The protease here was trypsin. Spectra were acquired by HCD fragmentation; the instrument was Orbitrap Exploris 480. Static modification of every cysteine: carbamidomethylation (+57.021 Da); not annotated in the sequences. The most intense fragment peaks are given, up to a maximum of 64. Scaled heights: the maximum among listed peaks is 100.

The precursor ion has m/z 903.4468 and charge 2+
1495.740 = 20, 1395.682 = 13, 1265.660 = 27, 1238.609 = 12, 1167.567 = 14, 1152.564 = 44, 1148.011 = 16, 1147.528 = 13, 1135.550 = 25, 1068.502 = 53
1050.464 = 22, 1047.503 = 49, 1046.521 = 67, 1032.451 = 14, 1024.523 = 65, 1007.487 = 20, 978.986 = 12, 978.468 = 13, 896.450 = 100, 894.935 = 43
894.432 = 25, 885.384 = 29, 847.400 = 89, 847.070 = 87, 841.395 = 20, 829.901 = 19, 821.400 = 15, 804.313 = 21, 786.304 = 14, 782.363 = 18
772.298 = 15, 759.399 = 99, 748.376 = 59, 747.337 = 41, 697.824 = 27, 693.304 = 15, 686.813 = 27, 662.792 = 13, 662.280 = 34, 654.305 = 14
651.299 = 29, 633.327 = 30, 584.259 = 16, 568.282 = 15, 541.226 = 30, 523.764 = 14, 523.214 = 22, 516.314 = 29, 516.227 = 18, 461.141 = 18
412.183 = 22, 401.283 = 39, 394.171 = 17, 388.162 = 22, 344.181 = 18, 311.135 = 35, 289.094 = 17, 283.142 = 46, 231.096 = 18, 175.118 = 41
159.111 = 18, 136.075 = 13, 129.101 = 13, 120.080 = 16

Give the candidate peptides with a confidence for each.
1. FYTELQQHGADDLLR (prob. 99%)

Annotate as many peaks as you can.
F immonium 120.080
Y immonium 136.075
y1 175.118
internal TE 231.096
a2 283.142
b2 311.135
internal TEL 344.181
b3-18 394.171
y3 401.283
b3 412.183
y4 516.314
b4-18 523.214
b4 541.226
y10-17(2+) 568.282
y11(2+) 633.327
b5 654.305
y13(2+) 748.376
y7 759.399
b6 782.363
y14-17(2+) 821.400
y14(2+) 829.901
precursor-18(2+) 894.432
precursor-17(2+) 894.935
y8 896.450
y9-17 1007.487
y9 1024.523
b8 1047.503
y10-17 1135.550
y10 1152.564
y11 1265.660
y13 1495.740